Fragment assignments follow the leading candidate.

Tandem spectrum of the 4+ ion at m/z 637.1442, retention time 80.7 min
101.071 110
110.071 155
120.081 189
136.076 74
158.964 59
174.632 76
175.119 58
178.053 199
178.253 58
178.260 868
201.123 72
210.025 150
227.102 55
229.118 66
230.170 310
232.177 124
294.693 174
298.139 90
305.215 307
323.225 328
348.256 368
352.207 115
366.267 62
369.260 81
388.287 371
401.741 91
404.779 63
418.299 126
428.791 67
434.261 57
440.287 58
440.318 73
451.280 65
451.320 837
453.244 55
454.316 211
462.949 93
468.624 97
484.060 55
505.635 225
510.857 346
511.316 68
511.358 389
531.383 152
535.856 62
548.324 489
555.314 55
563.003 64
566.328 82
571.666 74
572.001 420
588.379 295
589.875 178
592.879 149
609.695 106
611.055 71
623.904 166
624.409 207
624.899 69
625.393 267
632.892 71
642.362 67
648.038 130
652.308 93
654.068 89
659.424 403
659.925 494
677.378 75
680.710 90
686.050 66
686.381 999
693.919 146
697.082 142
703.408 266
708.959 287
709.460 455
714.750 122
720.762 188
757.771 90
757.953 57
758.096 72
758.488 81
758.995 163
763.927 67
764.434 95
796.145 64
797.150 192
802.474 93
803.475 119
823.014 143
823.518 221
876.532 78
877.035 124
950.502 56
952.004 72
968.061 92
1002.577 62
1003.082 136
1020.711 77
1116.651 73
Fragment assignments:
H immonium	110.071
y2^2	294.693
internal PEA	298.139
cleaved tag	305.215
y3^2	352.207
b1^2	369.260
y4^2	401.741
b2^2	404.779
y5^2	451.280
y1	451.320
b3^2	454.316
b4^2	510.857
b4^2 13C	511.358
y2	588.379
b6^2	623.904
b6^2 13C	624.409
parent-NH3^4	632.892
b7^2	659.424
b7^2 13C	659.925
y3-NH3	686.381
y3	703.408
b8^2	708.959
b8^2 13C	709.460
b9^2	758.488
y4	802.474
b10^2	823.014
b10^2 13C	823.518
b4	1020.711
Candidate: [TMTpro]-K[TMTpro]AVIPEAVVEVVDHK[TMTpro] [near certain, 99%]
PTMs: a TMTpro tag on the N-terminus, a TMTpro tag on K1 and a TMTpro tag on K15; Calculated monoisotopic mass: 2544.5461 Da; Precursor error: +0.6 ppm; Matched intensity: 43%

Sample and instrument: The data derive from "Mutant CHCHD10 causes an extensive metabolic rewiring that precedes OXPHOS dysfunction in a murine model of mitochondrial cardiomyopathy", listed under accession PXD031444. Source organism: Mus musculus. Sample conditions: material: heart. Proteolytic enzyme: trypsin. Instrument: Orbitrap Fusion Lumos, HCD.